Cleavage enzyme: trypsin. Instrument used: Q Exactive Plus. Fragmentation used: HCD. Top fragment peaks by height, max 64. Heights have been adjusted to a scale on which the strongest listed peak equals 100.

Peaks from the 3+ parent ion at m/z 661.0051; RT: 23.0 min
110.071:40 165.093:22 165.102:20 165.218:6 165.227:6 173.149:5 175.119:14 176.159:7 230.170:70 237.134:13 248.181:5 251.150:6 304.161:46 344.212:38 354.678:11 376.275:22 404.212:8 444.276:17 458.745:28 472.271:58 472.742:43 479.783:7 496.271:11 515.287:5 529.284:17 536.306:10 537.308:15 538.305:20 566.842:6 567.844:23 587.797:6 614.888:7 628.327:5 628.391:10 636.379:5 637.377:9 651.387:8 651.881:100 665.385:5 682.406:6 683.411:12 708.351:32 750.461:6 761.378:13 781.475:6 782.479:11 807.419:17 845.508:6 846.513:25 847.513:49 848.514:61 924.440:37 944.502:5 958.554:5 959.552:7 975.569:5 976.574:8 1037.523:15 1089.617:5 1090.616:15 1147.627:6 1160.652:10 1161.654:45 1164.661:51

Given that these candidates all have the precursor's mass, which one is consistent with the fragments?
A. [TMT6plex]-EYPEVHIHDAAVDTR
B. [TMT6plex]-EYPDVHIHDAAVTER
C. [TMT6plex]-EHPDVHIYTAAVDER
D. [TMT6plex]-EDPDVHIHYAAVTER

Best fit: C
Series b and y, matched ions: 1 for A, 3 for B, 13 for C and 2 for D.

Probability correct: 99%
Annotation: y1 175.119, y2 304.161, y7 761.378, y8 924.440, y9 1037.523, y10^2 587.797, b2 496.271, b4 708.351, b4^2 354.678, b5 807.419, b5^2 404.212, b6^2 472.742, b7^2 529.284, y11-18^2 628.327, imm H 110.071, whole tag 230.170